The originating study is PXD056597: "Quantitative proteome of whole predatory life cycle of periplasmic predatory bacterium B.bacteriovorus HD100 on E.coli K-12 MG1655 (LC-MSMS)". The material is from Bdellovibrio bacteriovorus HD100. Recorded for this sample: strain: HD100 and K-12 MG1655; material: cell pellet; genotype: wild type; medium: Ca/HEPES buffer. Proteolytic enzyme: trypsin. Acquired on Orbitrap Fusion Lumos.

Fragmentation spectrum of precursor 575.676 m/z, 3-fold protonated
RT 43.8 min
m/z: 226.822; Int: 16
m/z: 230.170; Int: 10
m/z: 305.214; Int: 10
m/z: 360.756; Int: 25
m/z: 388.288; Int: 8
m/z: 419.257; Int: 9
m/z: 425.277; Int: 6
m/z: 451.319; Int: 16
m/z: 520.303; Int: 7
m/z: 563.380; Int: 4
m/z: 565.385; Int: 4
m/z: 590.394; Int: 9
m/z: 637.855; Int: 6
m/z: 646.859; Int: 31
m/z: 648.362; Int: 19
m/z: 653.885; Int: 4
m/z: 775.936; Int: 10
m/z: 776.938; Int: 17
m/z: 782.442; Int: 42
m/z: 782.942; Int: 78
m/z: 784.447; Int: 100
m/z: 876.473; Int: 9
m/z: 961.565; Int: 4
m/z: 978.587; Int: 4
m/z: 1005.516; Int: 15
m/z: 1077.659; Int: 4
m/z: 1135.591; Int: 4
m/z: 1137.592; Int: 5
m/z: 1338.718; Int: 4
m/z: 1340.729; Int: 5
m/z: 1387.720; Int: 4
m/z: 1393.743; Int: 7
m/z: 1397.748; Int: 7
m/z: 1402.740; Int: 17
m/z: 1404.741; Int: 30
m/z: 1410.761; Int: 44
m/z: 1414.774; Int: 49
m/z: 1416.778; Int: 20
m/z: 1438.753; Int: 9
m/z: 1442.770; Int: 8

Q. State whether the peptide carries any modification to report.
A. Yes, report a TMTpro tag on the N-terminus and a TMTpro tag on K9.

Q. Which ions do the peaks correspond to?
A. 451.319 y1, 360.756 y3++, 425.277 y4++, 978.587 y5, 1077.659 y6, 653.885 y8++, 419.257 b1, 520.303 b2, 648.362 b3, 876.473 b5, 1005.516 b6, 637.855 b8++, 590.394 y2-NH3, 961.565 y5-NH3, 305.214 tag ion

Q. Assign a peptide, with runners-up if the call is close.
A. {"(+304.21)-NTQVEEIRK(+304.21)": "99%"}

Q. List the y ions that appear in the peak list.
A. y1, y3, y4, y5, y6 and y8.